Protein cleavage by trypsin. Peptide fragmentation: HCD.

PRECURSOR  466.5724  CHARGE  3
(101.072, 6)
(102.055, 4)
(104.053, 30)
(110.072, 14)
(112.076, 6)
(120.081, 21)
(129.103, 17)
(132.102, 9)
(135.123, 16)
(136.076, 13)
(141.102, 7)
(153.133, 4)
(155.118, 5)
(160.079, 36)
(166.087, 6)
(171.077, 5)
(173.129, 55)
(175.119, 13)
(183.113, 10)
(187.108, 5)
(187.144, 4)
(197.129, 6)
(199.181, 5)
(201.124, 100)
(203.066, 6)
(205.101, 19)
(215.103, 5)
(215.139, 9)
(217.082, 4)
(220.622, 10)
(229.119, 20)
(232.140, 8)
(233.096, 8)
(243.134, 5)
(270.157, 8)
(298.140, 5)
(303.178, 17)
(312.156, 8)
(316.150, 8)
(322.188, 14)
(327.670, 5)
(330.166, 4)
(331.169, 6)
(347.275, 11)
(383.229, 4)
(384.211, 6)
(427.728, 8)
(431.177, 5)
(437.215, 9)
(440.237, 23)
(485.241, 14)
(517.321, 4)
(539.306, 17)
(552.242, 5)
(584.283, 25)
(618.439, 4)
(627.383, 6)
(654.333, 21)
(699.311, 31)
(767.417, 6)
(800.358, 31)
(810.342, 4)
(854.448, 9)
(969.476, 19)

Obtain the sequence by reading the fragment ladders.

The precursor at m/z 466.5724, charge 3+, has a neutral mass of 1396.695 Da.

Reading from the C-terminal end, the y series starts at water plus a proton (19.018):
y1 175.119: +156.101 = R
y2 232.140: +57.021 = G
y3 303.178: +71.038 = A
y4 440.237: +137.059 = H
y5 539.306: +99.069 = V
y6 654.333: +115.027 = D
y7 767.417: +113.084 = L/I
y8 854.448: +87.031 = S
y9 969.476: +115.028 = D
From the final y ion to the whole peptide (MH+): 428.23 = a gap, left open

b ladder, starting at 1.007 for a proton, read from the N-terminus:
b2 229.119: +228.112 = perhaps D + L/I, or E + V, or M + P (order unknown)
b3 330.166: +101.047 = T

The complement of y 969.476 lies 99.07 from b 330.166: V

Putting the steps together: [228.112]TVDSLDVHAGR. This is not a full sequence. Leu and Ile weigh the same, so both are written L.

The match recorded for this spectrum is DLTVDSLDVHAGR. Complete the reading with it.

228.112 Da is DL, whose residues add up to 228.111.
Whole peptide: calculated 1396.695 Da, measured 1396.695.

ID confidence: 99%
Ions assigned:
110.072  H immonium
175.119  y1
201.124  a2
220.622  y4^2
229.119  b2
232.140  y2
270.157  y5^2
298.140  int(TVD-18)
303.178  y3
312.156  b3-18
316.150  int(TVD)
327.670  y6^2
330.166  b3
384.211  y7^2
427.728  y8^2
431.177  int(DSLD)
440.237  y4
485.241  y9^2
539.306  y5
654.333  y6
767.417  y7
854.448  y8
969.476  y9